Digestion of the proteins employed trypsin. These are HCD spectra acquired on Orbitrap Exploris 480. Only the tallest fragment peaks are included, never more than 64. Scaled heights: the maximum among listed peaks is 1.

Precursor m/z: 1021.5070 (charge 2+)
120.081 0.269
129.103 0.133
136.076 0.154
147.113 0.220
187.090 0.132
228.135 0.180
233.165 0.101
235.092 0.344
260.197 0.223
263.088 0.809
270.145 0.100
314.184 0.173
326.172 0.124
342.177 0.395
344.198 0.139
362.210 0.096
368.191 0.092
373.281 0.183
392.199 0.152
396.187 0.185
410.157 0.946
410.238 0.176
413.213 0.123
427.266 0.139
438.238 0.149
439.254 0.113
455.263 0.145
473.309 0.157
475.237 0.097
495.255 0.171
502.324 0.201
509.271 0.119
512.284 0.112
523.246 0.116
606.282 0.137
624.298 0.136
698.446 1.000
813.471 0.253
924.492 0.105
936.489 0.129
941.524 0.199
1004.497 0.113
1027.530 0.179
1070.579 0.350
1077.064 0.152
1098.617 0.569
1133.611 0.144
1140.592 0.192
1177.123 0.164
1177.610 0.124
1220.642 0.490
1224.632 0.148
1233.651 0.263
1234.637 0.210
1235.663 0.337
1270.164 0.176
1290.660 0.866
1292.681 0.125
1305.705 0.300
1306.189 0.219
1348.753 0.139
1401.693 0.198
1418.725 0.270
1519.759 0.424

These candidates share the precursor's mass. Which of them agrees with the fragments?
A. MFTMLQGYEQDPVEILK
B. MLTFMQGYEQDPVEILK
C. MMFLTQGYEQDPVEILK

C fits best. b and y ions that find a matching peak: 12 for A, 12 for B and 16 for C.

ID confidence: 0.99
What each peak is: y1+ +K (147.11); y2+ +L (260.20); y3+ +I (373.28); y4+ +E (502.32); y6+ +PV (698.45); y7+ +D (813.47); y8+ +Q (941.52); y9+ +E (1070.58); y10+ +Y (1233.65); y11+ +G (1290.66); y12+ +Q (1418.73); y13+ +T (1519.76); b2+ +MM (263.09); b3+ +F (410.16); b4+ +L (523.25); b5+ +T (624.30); y1-H2O+ (129.10); y12-NH3+ (1401.69); b5-H2O+ (606.28); a2+ (235.09); int. PVE (326.17); int. FLT-H2O (344.20); int. FLT (362.21); int. MFL (392.20); int. PVEI (439.25); immonium F (120.08); immonium Y (136.08)